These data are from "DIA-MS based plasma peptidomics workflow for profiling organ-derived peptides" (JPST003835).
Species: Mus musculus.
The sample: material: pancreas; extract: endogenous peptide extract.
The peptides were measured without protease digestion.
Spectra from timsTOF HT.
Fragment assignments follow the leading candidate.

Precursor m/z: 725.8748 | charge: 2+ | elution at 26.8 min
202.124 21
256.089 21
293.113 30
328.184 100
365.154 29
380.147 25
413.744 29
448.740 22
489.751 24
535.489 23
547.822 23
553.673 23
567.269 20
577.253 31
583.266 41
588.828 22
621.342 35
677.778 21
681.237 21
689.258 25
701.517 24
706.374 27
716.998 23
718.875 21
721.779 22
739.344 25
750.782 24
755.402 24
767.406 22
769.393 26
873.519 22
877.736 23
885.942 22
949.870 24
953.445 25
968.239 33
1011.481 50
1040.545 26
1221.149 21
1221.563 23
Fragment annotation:
583.266: y(5)
767.406: y(7) +AI
953.445: y(9) +GE
328.184: b(3) +VID
755.402: b(8)
293.113: y(2)-H2O
380.147: y(3)-H2O
1221.563: y(12)-NH3
Call: VIDLGGEAIKGSEY, probable
Modifications: none
Chemical formula: C64H103N15O23
Calculated mass: 1449.7351 Da
Mass error: -0.1 ppm
Bond coverage: 5 of 13
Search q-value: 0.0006